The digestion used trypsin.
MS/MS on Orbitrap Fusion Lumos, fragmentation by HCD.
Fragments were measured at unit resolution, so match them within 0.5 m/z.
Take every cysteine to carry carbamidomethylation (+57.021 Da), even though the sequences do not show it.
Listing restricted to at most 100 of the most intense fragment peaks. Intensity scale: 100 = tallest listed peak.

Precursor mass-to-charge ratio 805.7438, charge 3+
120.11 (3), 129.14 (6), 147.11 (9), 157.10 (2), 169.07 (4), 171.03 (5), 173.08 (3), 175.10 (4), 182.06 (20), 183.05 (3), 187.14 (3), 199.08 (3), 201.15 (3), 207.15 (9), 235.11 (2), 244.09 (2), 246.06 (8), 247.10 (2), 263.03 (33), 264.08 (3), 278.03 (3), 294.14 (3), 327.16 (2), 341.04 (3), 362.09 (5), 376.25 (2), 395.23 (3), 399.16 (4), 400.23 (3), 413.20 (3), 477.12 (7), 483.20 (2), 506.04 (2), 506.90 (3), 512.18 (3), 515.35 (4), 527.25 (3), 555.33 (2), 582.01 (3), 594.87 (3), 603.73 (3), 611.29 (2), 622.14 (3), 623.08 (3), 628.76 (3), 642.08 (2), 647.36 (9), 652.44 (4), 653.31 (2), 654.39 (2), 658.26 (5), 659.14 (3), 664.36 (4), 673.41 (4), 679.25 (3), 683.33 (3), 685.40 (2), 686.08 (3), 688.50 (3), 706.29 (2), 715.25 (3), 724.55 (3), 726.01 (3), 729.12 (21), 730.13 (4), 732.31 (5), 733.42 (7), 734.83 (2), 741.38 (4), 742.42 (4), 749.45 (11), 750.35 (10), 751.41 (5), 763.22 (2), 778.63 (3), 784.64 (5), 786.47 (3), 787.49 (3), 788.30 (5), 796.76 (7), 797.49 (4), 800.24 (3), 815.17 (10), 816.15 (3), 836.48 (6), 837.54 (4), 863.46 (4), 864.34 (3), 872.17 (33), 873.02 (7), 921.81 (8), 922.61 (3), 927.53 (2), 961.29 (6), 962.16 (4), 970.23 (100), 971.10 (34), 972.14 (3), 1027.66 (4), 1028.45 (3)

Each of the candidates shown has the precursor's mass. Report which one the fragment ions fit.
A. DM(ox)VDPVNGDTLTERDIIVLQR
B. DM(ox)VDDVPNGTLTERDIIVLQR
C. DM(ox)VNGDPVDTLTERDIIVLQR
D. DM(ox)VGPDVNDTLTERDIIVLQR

It is A, DM(ox)VDPVNGDTLTERDIIVLQR.

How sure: 99%
What each peak is: 175.10 [y_1], 515.35 [y_4], 741.38 [y_6], 729.12 [y_12^2], 815.17 [y_14^2], 872.17 [y_15^2], 970.23 [y_17^2], 647.36 [y_17^3], 263.03 [b_2], 362.09 [b_3], 182.06 [b_3^2], 477.12 [b_4]